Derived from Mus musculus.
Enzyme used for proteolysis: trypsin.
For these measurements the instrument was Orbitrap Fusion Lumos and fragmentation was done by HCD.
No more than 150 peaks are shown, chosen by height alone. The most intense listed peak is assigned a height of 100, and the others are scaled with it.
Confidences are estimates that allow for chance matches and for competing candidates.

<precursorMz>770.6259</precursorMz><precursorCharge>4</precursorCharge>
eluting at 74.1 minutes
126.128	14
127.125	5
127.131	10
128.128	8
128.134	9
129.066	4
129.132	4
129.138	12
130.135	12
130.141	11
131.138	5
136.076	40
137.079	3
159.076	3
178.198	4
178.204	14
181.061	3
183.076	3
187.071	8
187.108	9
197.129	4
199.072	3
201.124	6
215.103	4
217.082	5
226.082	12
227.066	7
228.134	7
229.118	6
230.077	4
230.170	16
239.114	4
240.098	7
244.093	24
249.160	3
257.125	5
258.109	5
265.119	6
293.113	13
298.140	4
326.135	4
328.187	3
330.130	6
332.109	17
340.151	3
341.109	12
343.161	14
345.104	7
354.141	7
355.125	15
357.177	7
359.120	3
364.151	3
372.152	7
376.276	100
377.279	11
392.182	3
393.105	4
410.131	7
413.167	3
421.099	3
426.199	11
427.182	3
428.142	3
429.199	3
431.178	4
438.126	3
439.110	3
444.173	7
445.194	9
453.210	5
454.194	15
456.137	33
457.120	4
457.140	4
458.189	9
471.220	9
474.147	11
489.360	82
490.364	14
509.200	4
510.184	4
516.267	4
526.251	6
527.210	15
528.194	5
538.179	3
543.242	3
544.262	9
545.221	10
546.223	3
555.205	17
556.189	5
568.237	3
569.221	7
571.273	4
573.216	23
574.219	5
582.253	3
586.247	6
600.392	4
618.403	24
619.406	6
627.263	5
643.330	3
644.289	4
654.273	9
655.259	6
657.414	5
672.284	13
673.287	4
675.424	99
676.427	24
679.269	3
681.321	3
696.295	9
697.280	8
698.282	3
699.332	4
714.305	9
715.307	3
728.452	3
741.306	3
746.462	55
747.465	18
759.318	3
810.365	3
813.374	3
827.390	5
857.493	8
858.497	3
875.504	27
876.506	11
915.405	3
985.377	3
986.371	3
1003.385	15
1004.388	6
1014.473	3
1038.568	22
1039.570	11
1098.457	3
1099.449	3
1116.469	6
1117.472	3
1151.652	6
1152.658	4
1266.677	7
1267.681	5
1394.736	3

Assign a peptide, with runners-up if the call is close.
ENDDVVSEDLVQQDVQDLYEAGELK(+229.16) - 99%

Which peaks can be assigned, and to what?
- 126.128: reporter
- 127.125: reporter
- 127.131: reporter
- 128.128: reporter
- 128.134: reporter
- 129.066: AG internal
- 129.132: reporter
- 129.138: reporter
- 130.135: reporter
- 130.141: reporter
- 131.138: reporter
- 136.076: imm Y
- 137.079: imm Y iso1
- 159.076: GE-28 internal
- 187.071: GE internal
- 187.108: VS internal
- 199.072: SE-18 internal
- 201.124: DL-28 internal
- 215.103: DV internal
- 217.082: SE internal
- 226.082: b2-18
- 227.066: b2-17
- 228.134: VQ internal
- 229.118: DL internal
- 230.077: ND internal
- 230.170: cleaved tag
- 240.098: EAG-18 internal
- 244.093: b2
- 257.125: QQ internal
- 258.109: EAG internal
- 265.119: YE-28 internal
- 293.113: YE internal
- 328.187: DLV internal
- 330.130: DDV internal
- 332.109: SED internal
- 341.109: b3-18
- 343.161: QDV internal
- 345.104: NDD internal
- 357.177: QDL internal
- 359.120: b3
- 364.151: YEA internal
- 372.152: QQD internal
- 376.276: y1
- 377.279: y1 iso1
- 392.182: DLY internal
- 429.199: DDVV internal
- 431.178: VSED internal
- 444.173: NDDV internal
- 445.194: SEDL internal
- 456.137: b4-18
- 457.120: b4-17
- 457.140: b4-18 iso1
- 458.189: DVQD internal
- 471.220: VQQD internal
- 474.147: b4
- 489.360: y2
- 490.364: y2 iso1
- 545.221: a5
- 546.223: a5 iso1
- 555.205: b5-18
- 556.189: b5-17
- 573.216: b5
- 574.219: b5 iso1
- 600.392: y3-18
- 618.403: y3
- 619.406: y3 iso1
- 644.289: a6
- 654.273: b6-18
- 655.259: b6-17
- 657.414: y4-18
- 672.284: b6
- 673.287: b6 iso1
- 675.424: y4
- 676.427: y4 iso1
- 728.452: y5-18
- 741.306: b7-18
- 746.462: y5
- 747.465: y5 iso1
- 759.318: b7
- 857.493: y6-18
- 858.497: y6-18 iso1
- 875.504: y6
- 876.506: y6 iso1
- 985.377: b9-18
- 1003.385: b9
- 1004.388: b9 iso1
- 1038.568: y7
- 1039.570: y7 iso1
- 1098.457: b10-18
- 1099.449: b10-17
- 1116.469: b10
- 1117.472: b10 iso1
- 1151.652: y8
- 1152.658: y8 iso1
- 1266.677: y9
- 1267.681: y9 iso1
- 1394.736: y10

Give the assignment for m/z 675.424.
The peak at m/z 675.424 is assigned to y4, which represents the last 4 residues (GELK), charge 1+.

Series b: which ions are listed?
b2, b3, b4, b5, b6, b7, b9 and b10.

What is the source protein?
Annexin A6 (Anxa6, P14824), residues 167 to 191 (shared; other genes: 1).

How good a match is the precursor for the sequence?
The error is +0.8 ppm, given a calculated m/z of 770.6253.